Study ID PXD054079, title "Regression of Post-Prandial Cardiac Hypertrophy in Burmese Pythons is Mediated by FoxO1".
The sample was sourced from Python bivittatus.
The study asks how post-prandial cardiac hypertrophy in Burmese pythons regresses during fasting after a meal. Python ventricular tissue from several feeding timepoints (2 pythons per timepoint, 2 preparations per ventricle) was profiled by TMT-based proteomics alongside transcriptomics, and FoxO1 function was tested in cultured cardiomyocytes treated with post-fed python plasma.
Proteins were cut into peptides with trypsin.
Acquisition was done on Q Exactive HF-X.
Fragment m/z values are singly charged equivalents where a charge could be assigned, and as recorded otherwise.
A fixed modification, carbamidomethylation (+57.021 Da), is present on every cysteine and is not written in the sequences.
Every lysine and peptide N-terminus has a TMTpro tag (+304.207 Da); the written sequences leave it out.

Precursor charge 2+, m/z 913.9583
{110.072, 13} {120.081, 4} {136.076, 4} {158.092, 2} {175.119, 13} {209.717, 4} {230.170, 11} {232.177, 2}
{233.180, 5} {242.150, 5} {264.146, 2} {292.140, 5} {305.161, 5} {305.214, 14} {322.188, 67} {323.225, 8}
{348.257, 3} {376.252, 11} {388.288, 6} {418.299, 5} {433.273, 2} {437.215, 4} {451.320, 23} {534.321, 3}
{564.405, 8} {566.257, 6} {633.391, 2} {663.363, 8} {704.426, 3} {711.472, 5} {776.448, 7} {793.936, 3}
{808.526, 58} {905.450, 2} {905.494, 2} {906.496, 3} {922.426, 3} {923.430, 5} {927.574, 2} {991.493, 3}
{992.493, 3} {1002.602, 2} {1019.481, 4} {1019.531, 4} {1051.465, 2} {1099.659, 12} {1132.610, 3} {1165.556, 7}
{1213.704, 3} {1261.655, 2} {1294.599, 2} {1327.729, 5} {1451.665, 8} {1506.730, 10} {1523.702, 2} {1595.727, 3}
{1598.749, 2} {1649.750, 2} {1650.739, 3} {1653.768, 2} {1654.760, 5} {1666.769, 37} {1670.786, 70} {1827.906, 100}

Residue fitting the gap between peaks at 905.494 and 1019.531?
The separation is 114.037, consistent with asparagine (N) at residue mass 114.043.

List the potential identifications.
AGTQ(+0.98)IENIEEDFR (99%)

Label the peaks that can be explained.
m/z 322.19: y2
m/z 305.21: intact tag
m/z 175.12: y1
m/z 376.25: b1
m/z 663.36: b4
m/z 1451.67: y12
m/z 776.45: b5
m/z 566.26: y4
m/z 305.16: y2-NH3
m/z 437.22: y3
m/z 1019.53: b7
m/z 120.08: F immonium
m/z 534.32: b3
m/z 348.26: a1
m/z 1132.61: b8
m/z 922.43: y7
m/z 433.27: b2
m/z 905.45: precursor-NH3 2+
m/z 1051.47: y8
m/z 158.09: y1-NH3
m/z 1261.66: b9
m/z 905.49: b6

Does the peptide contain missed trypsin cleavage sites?
No.

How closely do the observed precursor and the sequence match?
m/z (calc) = 913.9582; error = +0.1 ppm.

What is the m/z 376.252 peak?
The identity of the m/z 376.252 peak is b1: the first residue (A), charge 1+.